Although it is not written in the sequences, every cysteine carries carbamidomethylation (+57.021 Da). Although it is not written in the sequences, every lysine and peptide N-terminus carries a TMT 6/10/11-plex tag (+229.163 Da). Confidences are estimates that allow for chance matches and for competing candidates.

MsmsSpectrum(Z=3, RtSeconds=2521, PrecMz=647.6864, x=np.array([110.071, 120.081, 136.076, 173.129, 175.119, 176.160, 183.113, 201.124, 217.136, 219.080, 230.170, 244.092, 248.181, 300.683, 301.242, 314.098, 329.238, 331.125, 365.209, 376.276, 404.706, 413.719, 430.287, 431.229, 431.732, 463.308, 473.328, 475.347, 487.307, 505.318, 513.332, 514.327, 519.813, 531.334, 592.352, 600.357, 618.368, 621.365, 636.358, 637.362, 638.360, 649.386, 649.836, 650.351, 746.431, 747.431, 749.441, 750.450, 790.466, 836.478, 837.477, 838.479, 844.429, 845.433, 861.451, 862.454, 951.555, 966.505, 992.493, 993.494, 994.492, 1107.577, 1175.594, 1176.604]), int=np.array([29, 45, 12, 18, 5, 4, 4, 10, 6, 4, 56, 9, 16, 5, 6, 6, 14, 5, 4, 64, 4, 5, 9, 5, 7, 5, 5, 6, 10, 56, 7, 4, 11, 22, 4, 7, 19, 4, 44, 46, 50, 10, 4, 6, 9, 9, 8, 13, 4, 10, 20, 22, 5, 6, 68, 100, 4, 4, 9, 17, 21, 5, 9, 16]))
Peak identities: 376.276 y1, 505.318 y2, 636.358 y3, 749.441 y4, 836.478 y5, 329.238 b1, 430.287 b2, 531.334 b3, 618.368 b4, 746.431 b5, 861.451 b6, 992.493 b7, 487.307 y2-H2O, 600.357 b4-H2O, 844.429 b6-NH3, 301.242 a1, 331.125 internal-SQD, 230.170 tag ion
Matches:
  VTTSQDMLSIMEK, 99%
Formula: C77[13C]8H147N17[15N]2O27S2 | Matched intensity: 41% | Backbone bonds with an ion: 12 of 12 | Order not fixed by the main ion series: none

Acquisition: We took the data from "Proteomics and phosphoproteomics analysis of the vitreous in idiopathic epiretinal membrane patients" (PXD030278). This sample is of Homo sapiens origin. Recorded for this sample: material: vitreous humor. Protease for the digest: trypsin. Spectra were recorded on Orbitrap Exploris 480 using HCD fragmentation.